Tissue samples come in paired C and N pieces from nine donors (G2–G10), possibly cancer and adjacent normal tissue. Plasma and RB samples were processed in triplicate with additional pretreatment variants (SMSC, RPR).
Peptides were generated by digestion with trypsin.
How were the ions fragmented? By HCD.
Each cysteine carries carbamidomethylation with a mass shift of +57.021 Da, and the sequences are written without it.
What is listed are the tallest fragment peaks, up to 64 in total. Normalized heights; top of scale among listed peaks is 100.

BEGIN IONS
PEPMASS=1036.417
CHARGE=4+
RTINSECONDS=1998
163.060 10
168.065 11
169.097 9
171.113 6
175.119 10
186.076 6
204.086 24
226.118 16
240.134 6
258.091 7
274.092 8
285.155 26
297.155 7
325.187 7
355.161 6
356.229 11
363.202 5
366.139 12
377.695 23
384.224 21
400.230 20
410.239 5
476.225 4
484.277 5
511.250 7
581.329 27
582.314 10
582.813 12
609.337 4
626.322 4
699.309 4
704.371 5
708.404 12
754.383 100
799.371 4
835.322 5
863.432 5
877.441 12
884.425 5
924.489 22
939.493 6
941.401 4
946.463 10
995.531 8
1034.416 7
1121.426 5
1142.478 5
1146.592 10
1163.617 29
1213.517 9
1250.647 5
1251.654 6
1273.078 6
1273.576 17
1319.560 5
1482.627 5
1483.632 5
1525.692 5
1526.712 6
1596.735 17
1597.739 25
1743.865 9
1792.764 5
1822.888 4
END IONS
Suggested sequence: (ac)-VDYHAANQSYQYGPSSAGNGAGGGGSMGDYM(ox)AQEDDWDR - 0.40; alternatively (ac)-VDYHAANQSYQYGPSSAGNGAGGGGSM(ox)GDYMAQEDDWDR - 0.20
Same sequence; the site is what is uncertain.
Precursor neutral mass: 4141.639 Da
Assigned peaks (first sequence): 175.119 y1, 476.225 y3, 699.309 b6, 835.322 y6, 1034.416 y8, 1319.560 b11, 1482.627 b12, 1483.632 b12 13C, 1792.764 b16-H2O